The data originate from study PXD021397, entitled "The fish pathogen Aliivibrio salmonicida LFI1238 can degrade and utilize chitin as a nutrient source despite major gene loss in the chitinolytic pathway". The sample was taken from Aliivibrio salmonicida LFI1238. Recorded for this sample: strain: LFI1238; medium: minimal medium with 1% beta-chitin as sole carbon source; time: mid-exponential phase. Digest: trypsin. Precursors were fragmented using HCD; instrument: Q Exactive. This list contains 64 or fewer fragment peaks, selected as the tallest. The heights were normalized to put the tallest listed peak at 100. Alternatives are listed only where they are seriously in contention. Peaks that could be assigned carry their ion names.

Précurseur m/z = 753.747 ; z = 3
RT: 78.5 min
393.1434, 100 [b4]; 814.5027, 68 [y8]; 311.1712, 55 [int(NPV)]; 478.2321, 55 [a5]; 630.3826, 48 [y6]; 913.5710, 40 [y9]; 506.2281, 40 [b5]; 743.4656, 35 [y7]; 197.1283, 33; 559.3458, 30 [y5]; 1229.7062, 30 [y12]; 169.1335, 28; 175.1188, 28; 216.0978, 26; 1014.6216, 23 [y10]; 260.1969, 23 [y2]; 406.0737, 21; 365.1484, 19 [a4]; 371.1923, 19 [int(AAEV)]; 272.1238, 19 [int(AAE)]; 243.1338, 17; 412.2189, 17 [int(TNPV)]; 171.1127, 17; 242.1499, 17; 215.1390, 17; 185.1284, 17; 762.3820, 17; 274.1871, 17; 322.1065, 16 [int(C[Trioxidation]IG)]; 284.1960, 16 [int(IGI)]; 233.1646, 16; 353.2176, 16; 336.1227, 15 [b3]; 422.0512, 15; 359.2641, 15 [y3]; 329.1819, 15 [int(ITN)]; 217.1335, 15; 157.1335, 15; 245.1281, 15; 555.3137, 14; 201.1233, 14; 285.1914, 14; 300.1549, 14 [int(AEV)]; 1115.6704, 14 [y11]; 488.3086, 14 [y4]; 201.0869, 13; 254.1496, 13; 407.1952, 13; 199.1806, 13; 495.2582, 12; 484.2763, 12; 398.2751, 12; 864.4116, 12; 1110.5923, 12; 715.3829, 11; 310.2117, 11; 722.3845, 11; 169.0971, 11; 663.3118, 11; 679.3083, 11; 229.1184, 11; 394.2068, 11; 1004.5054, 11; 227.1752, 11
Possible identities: {"AC[Trioxidation]IGIITNPVNTTVAIAAEVLK": 0.85}
Mods: trioxidation on C2 | Chemical formula: C98H171N25O33S | Species: Aliivibrio salmonicida